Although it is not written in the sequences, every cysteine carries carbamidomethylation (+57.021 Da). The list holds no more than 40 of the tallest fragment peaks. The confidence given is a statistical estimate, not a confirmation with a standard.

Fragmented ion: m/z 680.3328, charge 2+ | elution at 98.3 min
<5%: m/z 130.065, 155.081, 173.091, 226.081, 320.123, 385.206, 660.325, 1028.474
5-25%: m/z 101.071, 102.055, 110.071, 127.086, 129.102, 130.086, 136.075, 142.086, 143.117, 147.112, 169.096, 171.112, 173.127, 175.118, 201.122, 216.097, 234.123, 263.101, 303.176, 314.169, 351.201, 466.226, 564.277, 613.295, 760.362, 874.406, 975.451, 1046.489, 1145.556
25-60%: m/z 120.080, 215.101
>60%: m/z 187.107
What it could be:
- DVVATNFFDGFK, 0.99
Modified residues: none
Theoretical neutral mass: 1358.6507 Da
Precursor error: +0.3 ppm
Explained intensity: 77%
Bonds covered: 9 of 11
Source protein: BMA-SELD-1, isoform c (bma-seld-1, A0A0K0JNN8)
Location: 127-138
Taxon: Brugia malayi
Residues whose order the peaks leave open: D1-V2, G10-F11
Matched peaks: 120.080 -> Imm-F, 129.102 -> y1-H2O, 130.086 -> y1-NH3, 143.117 -> internal-VA-CO, 147.112 -> y1, 155.081 -> internal-AT-H2O, 171.112 -> internal-VA, 173.091 -> internal-AT, 187.107 -> a2, 215.101 -> b2, 216.097 -> internal-TN, 263.101 -> internal-FD, 314.169 -> b3, 320.123 -> internal-FDG, 351.201 -> y3, 385.206 -> b4, 466.226 -> y4, 564.277 -> y10-H2O++, 613.295 -> y5, 760.362 -> y6, 874.406 -> y7, 975.451 -> y8, 1028.474 -> y9-H2O, 1046.489 -> y9, 1145.556 -> y10

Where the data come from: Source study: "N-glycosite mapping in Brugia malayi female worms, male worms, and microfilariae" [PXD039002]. The sample was obtained from Brugia malayi. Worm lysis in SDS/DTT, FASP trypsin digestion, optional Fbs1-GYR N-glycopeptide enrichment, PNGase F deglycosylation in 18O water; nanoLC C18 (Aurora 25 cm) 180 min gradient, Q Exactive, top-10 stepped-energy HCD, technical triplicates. The peptides result from digestion with trypsin. MS instrument: Q Exactive | fragmentation: HCD.